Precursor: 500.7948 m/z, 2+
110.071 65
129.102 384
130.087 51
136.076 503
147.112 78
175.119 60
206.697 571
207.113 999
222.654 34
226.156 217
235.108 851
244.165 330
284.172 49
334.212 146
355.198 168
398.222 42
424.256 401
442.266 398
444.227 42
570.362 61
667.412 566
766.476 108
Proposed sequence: AYVPKPTPK (prob. 99%)
Theoretical neutral mass: 999.5753 Da
Protein's organism: Pyrococcus furiosus
Order taken from the database: A1-Y2, P6-T7
What each peak is: a2 (207.113); b2 (235.108); y6 (667.412); imm Y (136.076); y4-H2O (424.256); y4 (442.266); y1-H2O (129.102); y2 (244.165); y2-H2O (226.156); y6++ (334.212); y7 (766.476); y1 (147.112); y5 (570.362); y1-NH3 (130.087)

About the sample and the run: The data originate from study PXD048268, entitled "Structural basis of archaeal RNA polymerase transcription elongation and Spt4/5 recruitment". The sample derives from Pyrococcus furiosus. Sample details: material: His-tag affinity eluate from cell lysate; genotype: His-tagged rpoD (RNA polymerase subunit D); treatment: pulldown bait: His-tagged RNA polymerase; time: 12 hours growth; medium: half-strength SME with yeast extract, peptone, pyruvate; setting: 95 °C, anaerobic. enzyme=trypsin. MS/MS acquired on Q Exactive HF.